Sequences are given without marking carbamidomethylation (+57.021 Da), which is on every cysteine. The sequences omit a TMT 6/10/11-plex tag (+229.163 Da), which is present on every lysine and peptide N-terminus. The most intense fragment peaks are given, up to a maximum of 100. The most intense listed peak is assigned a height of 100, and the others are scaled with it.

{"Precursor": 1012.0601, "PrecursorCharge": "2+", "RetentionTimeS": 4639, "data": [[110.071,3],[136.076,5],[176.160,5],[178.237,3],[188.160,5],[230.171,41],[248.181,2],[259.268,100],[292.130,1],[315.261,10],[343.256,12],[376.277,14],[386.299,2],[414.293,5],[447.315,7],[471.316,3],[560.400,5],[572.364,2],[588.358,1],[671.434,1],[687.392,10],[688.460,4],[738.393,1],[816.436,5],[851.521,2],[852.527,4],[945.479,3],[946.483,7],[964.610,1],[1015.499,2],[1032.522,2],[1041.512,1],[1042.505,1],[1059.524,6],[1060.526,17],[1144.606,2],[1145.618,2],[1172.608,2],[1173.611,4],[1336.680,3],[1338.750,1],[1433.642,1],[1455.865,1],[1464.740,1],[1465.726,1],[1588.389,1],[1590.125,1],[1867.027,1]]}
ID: LAGTDEENIYQLAK - 0.99
Mods: only the fixed ones
Molecular formula: C84[13C]8H149N19[15N]2O29
Mass error: +0.9 ppm
Intensity explained: 45%
Backbone bonds with an ion: 13 of 13
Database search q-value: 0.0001
Protein's organism: Bacillus subtilis
Observed mass: 2022.106 Da
Order taken from the database: none
Fragment assignments:
ion	m/z
imm Y	136.076
tag ion	230.171
a1	315.261
b1	343.256
y1	376.277
a2	386.299
b2	414.293
y2	447.315
b3	471.316
y3	560.400
b4	572.364
y4-NH3	671.434
b5	687.392
y4	688.460
b6	816.436
y5	851.521
b7	945.479
y6	964.610
b8-H2O	1041.512
b8	1059.524
a9	1144.606
b9	1172.608

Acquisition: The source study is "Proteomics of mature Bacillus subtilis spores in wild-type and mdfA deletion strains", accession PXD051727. The sample was prepared from Bacillus subtilis PY79. The sample: strain: PY79; material: mature spores; extract: high pH reversed-phase peptide fraction; fraction: 3. The proteins underwent trypsin digestion. Analysis was carried out on Orbitrap Fusion.